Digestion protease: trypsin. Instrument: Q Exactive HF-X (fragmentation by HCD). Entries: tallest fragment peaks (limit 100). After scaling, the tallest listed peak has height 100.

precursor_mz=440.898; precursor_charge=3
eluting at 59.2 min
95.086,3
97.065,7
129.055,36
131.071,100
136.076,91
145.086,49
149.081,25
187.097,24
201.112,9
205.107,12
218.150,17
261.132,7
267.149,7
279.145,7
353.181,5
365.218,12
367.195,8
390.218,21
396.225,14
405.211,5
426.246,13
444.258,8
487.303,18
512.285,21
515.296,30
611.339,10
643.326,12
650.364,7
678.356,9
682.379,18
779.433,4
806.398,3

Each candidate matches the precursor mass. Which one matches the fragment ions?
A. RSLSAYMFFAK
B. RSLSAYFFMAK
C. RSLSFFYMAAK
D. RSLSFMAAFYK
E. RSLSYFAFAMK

A, namely RSLSAYMFFAK.

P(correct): 0.99
Ions assigned:
| m/z | ion |
|---|---|
| 136.076 | Imm-Y |
| 515.296 | b5 |
| 512.285 | y4 |
| 218.150 | y2 |
| 426.246 | b4-H2O |
| 643.326 | y5 |
| 365.218 | y3 |
| 678.356 | b6 |
| 444.258 | b4 |
| 650.364 | a6 |
| 806.398 | y6 |